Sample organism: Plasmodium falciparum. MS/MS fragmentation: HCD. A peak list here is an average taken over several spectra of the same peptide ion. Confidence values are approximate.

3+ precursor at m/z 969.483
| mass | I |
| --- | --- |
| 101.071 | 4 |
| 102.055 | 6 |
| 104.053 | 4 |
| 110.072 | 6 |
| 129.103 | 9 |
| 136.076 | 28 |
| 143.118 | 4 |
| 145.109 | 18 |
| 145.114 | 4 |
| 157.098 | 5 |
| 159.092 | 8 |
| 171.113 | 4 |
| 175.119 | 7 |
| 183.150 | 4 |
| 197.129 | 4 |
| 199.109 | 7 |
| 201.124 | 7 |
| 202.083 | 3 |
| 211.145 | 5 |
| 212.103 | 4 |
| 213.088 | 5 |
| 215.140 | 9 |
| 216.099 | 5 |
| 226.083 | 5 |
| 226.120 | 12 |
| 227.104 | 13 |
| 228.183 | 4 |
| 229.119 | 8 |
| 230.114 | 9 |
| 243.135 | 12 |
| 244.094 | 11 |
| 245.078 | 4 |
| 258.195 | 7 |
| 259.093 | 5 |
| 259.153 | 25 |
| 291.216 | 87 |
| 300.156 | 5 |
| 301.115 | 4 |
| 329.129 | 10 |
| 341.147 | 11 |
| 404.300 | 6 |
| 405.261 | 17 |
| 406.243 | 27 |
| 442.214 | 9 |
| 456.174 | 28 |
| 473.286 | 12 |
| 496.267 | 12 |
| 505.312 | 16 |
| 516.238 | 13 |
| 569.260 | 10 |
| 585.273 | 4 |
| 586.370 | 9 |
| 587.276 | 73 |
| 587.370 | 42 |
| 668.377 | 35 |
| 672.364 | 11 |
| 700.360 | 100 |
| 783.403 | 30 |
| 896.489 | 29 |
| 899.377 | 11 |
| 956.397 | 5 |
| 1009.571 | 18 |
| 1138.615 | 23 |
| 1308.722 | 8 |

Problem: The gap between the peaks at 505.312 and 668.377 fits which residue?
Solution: With a residue mass of 163.063, tyrosine (Y) matches the gap of 163.065.

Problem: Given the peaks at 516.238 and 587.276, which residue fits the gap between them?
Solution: The residue matching the gap of 71.038 is alanine (A), residue mass 71.037.

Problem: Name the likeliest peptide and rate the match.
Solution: [iTRAQ4plex]-NPC[Carbamidomethyl]AIPQDDLSNEGIEIIDYVDK[iTRAQ4plex]
Chance of being right: 0.99

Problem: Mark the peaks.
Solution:
y1 +K[iTRAQ4plex]: 291.22
y2 +D: 406.24
y3 +V: 505.31
y4 +Y: 668.38
y5 +D: 783.40
y6 +I: 896.49
y7 +I: 1009.57
y8 +E: 1138.62
y10 +GI: 1308.72
b1 +[iTRAQ4plex]-N: 259.15
b3 +PC[Carbamidomethyl]: 516.24
b4 +A: 587.28
b5 +I: 700.36
b4-H2O: 569.26
a5: 672.36
int. GI-CO: 143.12
int. GI: 171.11
int. IP-CO: 183.15
int. LS: 201.12
int. SN: 202.08
int. IP: 211.15
int. IE-CO: 215.14
int. QD-CO: 216.10
int. PQ: 226.12
int. DL: 229.12
int. IE: 243.14
int. QD: 244.09
int. EGI: 300.16
int. NEG: 301.12
int. PC[Carbamidomethyl]A: 329.13
int. PQD: 341.15
int. PC[Carbamidomethyl]AI: 442.21
int. PQDD: 456.17
Q immonium: 101.07
E immonium: 102.06
Y immonium: 136.08
intact tag: 145.11

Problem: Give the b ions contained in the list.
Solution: b1, b3, b4 and b5.

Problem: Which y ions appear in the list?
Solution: y1, y2, y3, y4, y5, y6, y7, y8 and y10.

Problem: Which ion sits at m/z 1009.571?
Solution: It is y7 at m/z 1009.571: the last 7 residues (IIDYVDK), charge 1+.